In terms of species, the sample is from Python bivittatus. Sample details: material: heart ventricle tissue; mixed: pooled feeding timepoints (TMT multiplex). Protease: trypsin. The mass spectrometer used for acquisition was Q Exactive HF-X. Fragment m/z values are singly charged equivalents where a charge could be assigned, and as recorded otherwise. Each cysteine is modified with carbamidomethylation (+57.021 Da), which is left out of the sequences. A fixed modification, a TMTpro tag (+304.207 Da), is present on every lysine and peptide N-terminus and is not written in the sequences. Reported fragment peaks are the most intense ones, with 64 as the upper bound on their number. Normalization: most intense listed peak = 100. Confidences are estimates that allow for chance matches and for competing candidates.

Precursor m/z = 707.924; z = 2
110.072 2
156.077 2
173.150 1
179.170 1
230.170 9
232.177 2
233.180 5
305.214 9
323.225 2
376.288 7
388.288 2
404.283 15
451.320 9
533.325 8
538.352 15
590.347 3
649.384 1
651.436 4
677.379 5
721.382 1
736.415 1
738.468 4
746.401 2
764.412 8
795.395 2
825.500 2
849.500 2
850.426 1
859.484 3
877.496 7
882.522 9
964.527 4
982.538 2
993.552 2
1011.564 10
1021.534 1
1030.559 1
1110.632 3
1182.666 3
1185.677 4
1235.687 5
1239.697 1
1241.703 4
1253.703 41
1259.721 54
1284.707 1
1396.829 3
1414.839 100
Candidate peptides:
1. VEGSSISK (high)
PTMs: only the fixed ones
Molecular formula: C49[13C]14H109N11[15N]4O20
Calculated monoisotopic mass: 1413.8324 Da
Explained intensity: 60%
Bonds covered: 7 of 7
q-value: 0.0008
Protein: C-type mannose receptor 2 (LOC103060548, A0A9F2R1L7)
Location: 531-538
Organism: Python bivittatus
Stretches of unproven order: none
Fragment assignments: 1414.839 = prec, 404.283 = b1, 538.352 = y2, 1011.564 = y7, 451.320 = y1, 305.214 = whole tag, 882.522 = y6, 533.325 = b2, 764.412 = b5, 376.288 = a1, 877.496 = b6, 677.379 = b4, 738.468 = y4, 651.436 = y3, 964.527 = b7, 859.484 = b6-H2O, 590.347 = b3, 849.500 = a6, 746.401 = b5-H2O, 825.500 = y5, 993.552 = y7-H2O, 736.415 = a5, 649.384 = a4